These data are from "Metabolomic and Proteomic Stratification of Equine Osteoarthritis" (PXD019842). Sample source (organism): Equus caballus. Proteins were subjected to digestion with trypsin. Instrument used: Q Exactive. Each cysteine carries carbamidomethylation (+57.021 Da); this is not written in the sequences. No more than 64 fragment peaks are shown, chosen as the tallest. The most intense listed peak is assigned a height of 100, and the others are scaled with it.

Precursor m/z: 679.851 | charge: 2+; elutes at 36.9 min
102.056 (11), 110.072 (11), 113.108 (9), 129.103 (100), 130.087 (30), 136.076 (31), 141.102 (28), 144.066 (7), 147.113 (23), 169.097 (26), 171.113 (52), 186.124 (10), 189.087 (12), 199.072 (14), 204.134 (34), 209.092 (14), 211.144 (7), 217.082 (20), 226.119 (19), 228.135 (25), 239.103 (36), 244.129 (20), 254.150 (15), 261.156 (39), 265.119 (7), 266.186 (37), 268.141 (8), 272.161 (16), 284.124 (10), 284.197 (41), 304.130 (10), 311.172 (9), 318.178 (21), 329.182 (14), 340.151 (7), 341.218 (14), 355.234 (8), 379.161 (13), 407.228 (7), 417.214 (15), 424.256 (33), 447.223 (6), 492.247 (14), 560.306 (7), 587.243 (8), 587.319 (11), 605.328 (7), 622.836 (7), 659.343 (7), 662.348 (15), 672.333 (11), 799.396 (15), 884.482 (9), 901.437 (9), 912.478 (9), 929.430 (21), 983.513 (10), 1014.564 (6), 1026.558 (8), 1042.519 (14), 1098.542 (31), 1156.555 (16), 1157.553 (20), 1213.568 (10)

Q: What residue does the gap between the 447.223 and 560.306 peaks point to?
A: The interval measures 113.083 and matches leucine or isoleucine (L/I), residue mass 113.084.

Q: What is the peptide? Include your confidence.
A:
1) DEGERIVLADNK - 99%

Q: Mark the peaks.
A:
- 129.103: y1-18
- 261.156: y2
- 1098.542: b10
- 130.087: y1-17
- 147.113: y1
- 244.129: y2-17
- 217.082: a2
- 799.396: b7
- 102.056: immonium E
- 983.513: b9
- 912.478: b8
- 884.482: a8
- 587.243: b5
- 560.306: y5
- 447.223: y4

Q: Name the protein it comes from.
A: Joining chain of multimeric IgA and IgM (A0A9L0RV55), residues 217 to 228 (shared; other genes: 8).